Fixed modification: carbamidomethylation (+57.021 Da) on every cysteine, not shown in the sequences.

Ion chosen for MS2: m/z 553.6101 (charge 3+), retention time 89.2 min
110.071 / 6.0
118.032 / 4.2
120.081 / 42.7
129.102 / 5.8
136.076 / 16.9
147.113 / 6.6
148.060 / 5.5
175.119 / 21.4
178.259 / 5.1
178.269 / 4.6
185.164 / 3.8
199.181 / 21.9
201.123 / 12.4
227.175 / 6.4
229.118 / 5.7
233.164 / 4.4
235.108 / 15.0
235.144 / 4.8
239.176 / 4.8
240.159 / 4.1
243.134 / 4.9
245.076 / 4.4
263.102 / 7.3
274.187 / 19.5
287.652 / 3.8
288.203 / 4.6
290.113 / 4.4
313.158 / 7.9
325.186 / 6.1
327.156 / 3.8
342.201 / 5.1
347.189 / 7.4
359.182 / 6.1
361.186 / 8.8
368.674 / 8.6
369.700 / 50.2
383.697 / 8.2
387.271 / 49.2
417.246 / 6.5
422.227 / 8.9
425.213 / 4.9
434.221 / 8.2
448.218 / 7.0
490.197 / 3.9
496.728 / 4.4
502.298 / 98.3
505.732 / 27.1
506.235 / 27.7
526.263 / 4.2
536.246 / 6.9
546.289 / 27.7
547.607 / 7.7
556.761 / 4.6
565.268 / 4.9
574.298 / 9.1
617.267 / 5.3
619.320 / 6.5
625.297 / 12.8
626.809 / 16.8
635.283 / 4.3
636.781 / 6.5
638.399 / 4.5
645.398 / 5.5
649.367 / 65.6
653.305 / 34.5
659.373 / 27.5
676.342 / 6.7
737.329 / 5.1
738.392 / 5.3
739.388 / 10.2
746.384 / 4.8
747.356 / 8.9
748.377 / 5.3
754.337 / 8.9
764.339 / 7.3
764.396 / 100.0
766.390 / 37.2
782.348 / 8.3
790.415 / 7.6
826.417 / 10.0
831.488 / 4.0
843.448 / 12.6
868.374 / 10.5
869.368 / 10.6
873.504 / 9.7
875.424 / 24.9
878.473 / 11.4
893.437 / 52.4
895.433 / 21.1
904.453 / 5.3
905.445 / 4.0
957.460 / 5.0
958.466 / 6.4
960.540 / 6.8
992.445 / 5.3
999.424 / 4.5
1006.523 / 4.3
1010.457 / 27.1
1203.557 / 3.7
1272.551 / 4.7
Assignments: 175.119 is y1 +R, 274.187 is y2 +V, 387.271 is y3 +L, 502.298 is y4 +D, 649.367 is y5 +F, 325.186 is y5 2+, 764.396 is y6 +D, 893.437 is y7 +E, 1006.523 is y8 +L, 506.235 is b4, 653.305 is b5 +F, 327.156 is b5 2+, 766.390 is b6 +L, 383.697 is b6 2+, 895.433 is b7 +E, 448.218 is b7 2+, 1010.457 is b8 +D, 505.732 is b8 2+, 1272.551 is b10 +FD, 636.781 is b10 2+, 746.384 is y6-H2O, 875.424 is y7-H2O, 359.182 is b3-H2O, 748.377 is b6-H2O, 992.445 is b8-H2O, 496.728 is b8-H2O 2+, 738.392 is a6, 547.607 is prec-H2O 3+, 201.123 is int. DL-CO, 229.118 is int. DL, 235.108 is int. DF-CO, 243.134 is int. LE, 245.076 is int. ED, 263.102 is int. DF, 110.071 is Imm-H, 120.081 is Imm-F
Likeliest peptide: [Gln->pyro-Glu]-QKHEFLEDFDLVR
Reliability: 0.99
Next best: none close
Mods: cyclisation to pyroglutamate on the N-terminus | Calculated mass: 1657.8100 Da | Mass error: -0.9 ppm | Intensity explained: 59% | Precursor neutral mass: 1657.808 Da

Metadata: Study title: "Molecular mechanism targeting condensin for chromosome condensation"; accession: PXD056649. The sample analysed here came from Saccharomyces cerevisiae. Crosslinking mass spectrometry of recombinant budding yeast proteins to map how the shugoshin Sgo1 binds the condensin subunit Ycg1. Full-length Sgo1 with the condensin holo-complex, and an Sgo1 fragment (350-590) with a Ycg1-Brn1 subcomplex, were crosslinked with BS3 or EDC and the crosslinked bands were digested and analysed. Purified proteins crosslinked with BS3 (or EDC/NHS), resolved by SDS-PAGE, bands reduced, alkylated, digested with GluC plus trypsin or trypsin only; EASY-Spray 50 cm C18 nanoLC, Orbitrap Fusion Lumos, high/high MS and MS2 in Orbitrap. Sample conditions: material: recombinant full-length Sgo1 with condensin holo-complex; treatment: BS3 crosslinking; extract: gel band, GluC then trypsin digest. The peptides come from proteins digested with trypsin. The instrument in this experiment was Orbitrap Fusion Lumos.